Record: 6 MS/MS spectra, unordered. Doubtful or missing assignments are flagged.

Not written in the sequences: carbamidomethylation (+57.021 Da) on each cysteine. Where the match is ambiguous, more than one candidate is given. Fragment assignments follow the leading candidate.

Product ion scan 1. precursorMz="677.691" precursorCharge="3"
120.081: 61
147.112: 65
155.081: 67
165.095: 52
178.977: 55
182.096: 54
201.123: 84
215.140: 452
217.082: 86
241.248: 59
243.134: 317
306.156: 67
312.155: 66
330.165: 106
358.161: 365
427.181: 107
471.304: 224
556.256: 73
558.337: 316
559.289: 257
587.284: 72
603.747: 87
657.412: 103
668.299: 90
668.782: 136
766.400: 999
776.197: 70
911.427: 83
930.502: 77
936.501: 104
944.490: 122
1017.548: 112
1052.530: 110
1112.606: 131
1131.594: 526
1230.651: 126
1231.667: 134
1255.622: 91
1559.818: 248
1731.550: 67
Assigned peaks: 147.112 [y1 +K] | 471.304 [y4 +PAR] | 558.337 [y5 +S] | 657.412 [y6 +V] | 1017.548 [y9 +SCL] | 1131.594 [y10 +N] | 1230.651 [y11 +V] | 1559.818 [y14 +SEL] | 243.134 [b2 +LE] | 358.161 [b3 +D] | 215.140 [a2] | 330.165 [a3] | 201.123 [internal IS] | 217.082 [internal SE]
Top hit: LEDISELVNSCLVSPARK isolated at M+1, probability 99%
Bonds covered: 10 of 17; Observed mass: 2030.051 Da (M+1 peak)

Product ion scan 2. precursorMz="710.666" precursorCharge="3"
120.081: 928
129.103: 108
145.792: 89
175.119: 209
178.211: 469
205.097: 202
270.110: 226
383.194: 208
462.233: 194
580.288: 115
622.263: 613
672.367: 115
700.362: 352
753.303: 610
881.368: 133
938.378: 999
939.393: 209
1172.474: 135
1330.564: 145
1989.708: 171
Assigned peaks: 175.119 [y1 +R] | 462.233 [y4 +SAE] | 622.263 [y5 +C] | 753.303 [y6 +M] | 881.368 [y7 +Q] | 938.378 [y8 +G] | 1172.474 [y10 +SF] | 1330.564 [y12 +AS] | 205.097 [b2 +FG] | 700.362 [b7] | 270.110 [internal PGD] | 383.194 [internal LPGD] | 120.081 [Imm-F]
Top hit: FGLPGDLVASSFGQMCSAER isolated at M+1, probability 99%
Bonds covered: 10 of 19; Observed mass: 2128.976 Da (M+1 peak)

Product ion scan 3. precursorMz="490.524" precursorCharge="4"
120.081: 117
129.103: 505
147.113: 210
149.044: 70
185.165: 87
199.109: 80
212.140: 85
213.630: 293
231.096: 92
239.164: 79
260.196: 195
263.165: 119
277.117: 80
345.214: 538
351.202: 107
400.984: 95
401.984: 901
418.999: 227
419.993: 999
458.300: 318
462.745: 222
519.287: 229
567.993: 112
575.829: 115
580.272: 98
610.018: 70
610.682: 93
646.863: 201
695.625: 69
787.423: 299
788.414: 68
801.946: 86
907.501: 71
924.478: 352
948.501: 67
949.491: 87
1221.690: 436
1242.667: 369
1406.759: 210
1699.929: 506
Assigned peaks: 147.113 [y1 +K] | 345.214 [y3 +PT] | 458.300 [y4 +I] | 787.423 [y7 +DVD] | 924.478 [y8 +H] | 462.745 [y8^2+] | 519.287 [y9^2+ +L] | 575.829 [y10^2+ +L] | 1221.690 [y11 +A] | 646.863 [y12^2+ +A] | 1406.759 [y13 +N] | 801.946 [y15^2+ +PV] | 1699.929 [y16 +P] | 610.018 [y17^3+ +K] | 129.103 [y1-18] | 199.109 [internal PT]
Top hit: MKPPVNAALLHDVDIPTK, probability 99%
Bonds covered: 13 of 17; Observed mass: 1958.067 Da; Specificity: one end was not made by the enzyme

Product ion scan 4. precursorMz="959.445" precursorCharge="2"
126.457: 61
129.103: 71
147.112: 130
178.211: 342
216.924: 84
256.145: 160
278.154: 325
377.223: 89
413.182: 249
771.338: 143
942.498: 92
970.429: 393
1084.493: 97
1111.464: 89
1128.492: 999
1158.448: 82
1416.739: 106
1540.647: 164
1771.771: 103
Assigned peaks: 147.112 [y1 +K] | 278.154 [y2 +M] | 377.223 [y3 +V] | 970.429 [b9] | 1128.492 [b11 +GT] | 1540.647 [b14 +PWE] | 129.103 [y1-18] | 1111.464 [b11-17] | 413.182 [internal PWE]
Top hit: ASNERAPEDGTPWEVMK isolated at M+1, probability 90%
Bonds covered: 5 of 16; Observed mass: 1916.875 Da (M+1 peak)

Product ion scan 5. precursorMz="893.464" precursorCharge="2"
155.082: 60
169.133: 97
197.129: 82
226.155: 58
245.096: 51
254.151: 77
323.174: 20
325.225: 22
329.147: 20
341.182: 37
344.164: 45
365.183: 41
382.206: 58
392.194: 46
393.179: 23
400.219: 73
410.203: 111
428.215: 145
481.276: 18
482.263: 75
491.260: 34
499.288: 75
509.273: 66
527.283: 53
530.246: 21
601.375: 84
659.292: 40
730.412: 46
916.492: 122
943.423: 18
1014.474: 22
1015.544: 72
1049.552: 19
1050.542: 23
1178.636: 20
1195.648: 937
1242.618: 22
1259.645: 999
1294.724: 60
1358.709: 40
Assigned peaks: 730.412 [y7] | 916.492 [y8 +W] | 1259.645 [y11 +PM[Oxidation]V] | 1358.709 [y12 +V] | 329.147 [b4] | 428.215 [b5 +V] | 527.283 [b6 +V] | 1195.648 [y11-64] | 1242.618 [y11-17] | 1294.724 [y12-64] | 410.203 [b5-18] | 509.273 [b6-18] | 400.219 [a5] | 499.288 [a6] | 155.082 [internal GP] | 169.133 [internal PV-28] | 197.129 [internal PV] | 245.096 [internal PM[Oxidation]] | 254.151 [internal GPV] | 341.182 [internal SGPV] | 344.164 [internal VPM[Oxidation]] | 530.246 [internal PM[Oxidation]VW] | 659.292 [internal PM[Oxidation]VWE]
Top hit: SSGPVVPM[Oxidation]VWEGLNAVK, probability 75%; alternatively SSGPVVP[Oxidation]MVWEGLNAVK, probability 10%
Too few site-determining ions to place the modification firmly.
Observed mass: 1784.913 Da

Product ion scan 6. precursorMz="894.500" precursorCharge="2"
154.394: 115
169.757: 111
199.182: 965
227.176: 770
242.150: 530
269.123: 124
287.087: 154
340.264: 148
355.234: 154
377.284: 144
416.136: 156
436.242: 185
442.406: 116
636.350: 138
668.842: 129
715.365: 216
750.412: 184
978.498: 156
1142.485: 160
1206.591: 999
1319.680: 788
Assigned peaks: 436.242 [y4] | 636.350 [y6 +SL] | 750.412 [y7 +N] | 978.498 [y9 +DL] | 1206.591 [y11 +NN] | 1319.680 [y12 +L] | 227.176 [b2 +LI] | 340.264 [b3 +L] | 715.365 [y13-18^2+] | 199.182 [a2] | 242.150 [internal LQ] | 355.234 [internal ILQ]
Top hit: LILQLNNDLNSLSTTK isolated at M+1, probability 99%
Bonds covered: 8 of 15; Observed mass: 1786.985 Da (M+1 peak)

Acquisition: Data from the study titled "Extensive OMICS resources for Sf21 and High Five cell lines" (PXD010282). The study's record names Spodoptera frugiperda and Trichoplusia ni. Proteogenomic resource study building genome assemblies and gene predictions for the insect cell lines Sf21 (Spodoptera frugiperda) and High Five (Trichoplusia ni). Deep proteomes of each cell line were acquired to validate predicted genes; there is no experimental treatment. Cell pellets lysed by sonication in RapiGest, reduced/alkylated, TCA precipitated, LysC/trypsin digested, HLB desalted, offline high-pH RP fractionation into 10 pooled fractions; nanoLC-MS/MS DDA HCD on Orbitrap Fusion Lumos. The enzyme used for digestion was trypsin. Note that fragments of known charge are reported as if singly charged.